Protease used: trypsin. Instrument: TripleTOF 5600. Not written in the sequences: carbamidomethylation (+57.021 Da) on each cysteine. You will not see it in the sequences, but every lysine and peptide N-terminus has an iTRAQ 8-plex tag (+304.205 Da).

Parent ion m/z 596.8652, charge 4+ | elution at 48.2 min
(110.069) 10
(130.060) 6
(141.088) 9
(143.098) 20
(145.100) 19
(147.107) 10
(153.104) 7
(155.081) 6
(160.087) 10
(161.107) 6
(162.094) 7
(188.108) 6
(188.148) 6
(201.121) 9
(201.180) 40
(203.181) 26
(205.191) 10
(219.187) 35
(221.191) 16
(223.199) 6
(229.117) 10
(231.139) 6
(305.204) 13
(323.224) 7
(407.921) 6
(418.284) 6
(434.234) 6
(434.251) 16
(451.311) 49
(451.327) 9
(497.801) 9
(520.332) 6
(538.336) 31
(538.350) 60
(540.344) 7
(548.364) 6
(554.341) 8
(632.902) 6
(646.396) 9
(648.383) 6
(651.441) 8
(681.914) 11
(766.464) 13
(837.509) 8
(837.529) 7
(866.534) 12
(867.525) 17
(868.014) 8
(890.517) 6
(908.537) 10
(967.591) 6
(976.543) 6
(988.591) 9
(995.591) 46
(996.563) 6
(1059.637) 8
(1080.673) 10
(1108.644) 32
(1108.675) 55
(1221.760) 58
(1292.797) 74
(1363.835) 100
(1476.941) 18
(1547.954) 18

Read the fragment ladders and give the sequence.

The neutral mass calculated from the precursor m/z 596.8652 and charge 4+ is 2383.432 Da.

Take water plus a proton (19.018) as the start and read the y series from the C-terminus:
y1 451.311: +432.293 = K(+304.21)
y2 538.350: +87.039 = S
y3 651.441: +113.091 = L/I
y4 766.464: +115.023 = D
y5 837.509: +71.045 = A
y6 908.537: +71.028 = A
Gap from the last y ion to MH+: 1475.90 = an unassigned stretch

b series, read from the N-terminus, starting from a proton (1.007):
b1 434.251: +433.244 = E with the terminal +304.21
b3 995.591: +561.340 = a gap, perhaps E + K(+304.21)
b4 1108.675: +113.084 = L/I
b5 1221.760: +113.085 = L/I
b6 1292.797: +71.037 = A
b7 1363.835: +71.038 = A
b9 1547.954: +184.119 = a gap, perhaps A + L/I

From b 1363.835, y 908.537 and the neutral mass: 113.07 = L/I

Putting the steps together: E<561.340>LLAALAADLSK. This is not a full sequence. Mass does not tell L from I, so L stands for either.

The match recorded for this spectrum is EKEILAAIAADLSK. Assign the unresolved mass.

561.340 Da is K[+304.2054]E, whose residues add up to 561.343.
Calculated mass 2383.445 Da; observed 2383.432 Da.

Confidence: very high, 99%
Interpreted peaks:
int. LS	201.121
int. DL	229.117
b1	434.251
y1	451.311
y2-18	520.332
y2	538.350
y3	651.441
y4	766.464
y5	837.509
b11^2	867.525
y6-18	890.517
y6	908.537
b13^2	967.591
b3	995.591
b4	1108.675
b5	1221.760
b6	1292.797
b7	1363.835
b8	1476.941
b9	1547.954